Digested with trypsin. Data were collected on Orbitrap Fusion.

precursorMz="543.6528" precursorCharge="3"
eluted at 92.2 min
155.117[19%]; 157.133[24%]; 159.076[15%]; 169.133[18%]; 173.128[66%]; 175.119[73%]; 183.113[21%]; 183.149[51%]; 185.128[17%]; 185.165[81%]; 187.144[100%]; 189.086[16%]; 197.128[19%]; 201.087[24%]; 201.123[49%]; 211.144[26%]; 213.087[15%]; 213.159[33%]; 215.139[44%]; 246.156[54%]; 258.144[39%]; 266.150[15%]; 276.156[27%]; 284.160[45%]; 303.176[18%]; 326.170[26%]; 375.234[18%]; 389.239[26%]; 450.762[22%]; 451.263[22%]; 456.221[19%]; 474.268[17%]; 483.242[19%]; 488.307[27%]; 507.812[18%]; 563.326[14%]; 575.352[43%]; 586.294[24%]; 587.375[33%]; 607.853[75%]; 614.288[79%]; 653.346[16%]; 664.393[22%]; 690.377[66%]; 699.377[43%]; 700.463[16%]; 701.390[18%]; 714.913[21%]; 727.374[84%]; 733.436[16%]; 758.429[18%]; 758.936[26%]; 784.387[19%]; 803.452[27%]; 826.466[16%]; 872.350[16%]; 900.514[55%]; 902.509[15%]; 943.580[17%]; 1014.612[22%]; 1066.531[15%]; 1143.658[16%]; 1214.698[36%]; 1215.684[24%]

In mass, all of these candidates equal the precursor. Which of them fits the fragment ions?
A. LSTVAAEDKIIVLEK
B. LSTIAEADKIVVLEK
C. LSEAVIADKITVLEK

Select B (LSTIAEADKIVVLEK).

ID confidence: firm
Assignments: [(276.156, "y2"), (389.239, "y3"), (488.307, "y4"), (587.375, "y5"), (700.463, "y6"), (943.580, "y8"), (1014.612, "y9"), (507.812, "y9^2"), (1143.658, "y10"), (1214.698, "y11"), (607.853, "y11^2"), (664.393, "y12^2"), (714.913, "y13^2"), (758.429, "y14^2"), (201.123, "b2"), (258.144, "y2-18"), (563.326, "y10-18^2"), (183.113, "b2-18"), (284.160, "b3-18"), (173.128, "a2"), (758.936, "y14^2 M+1")]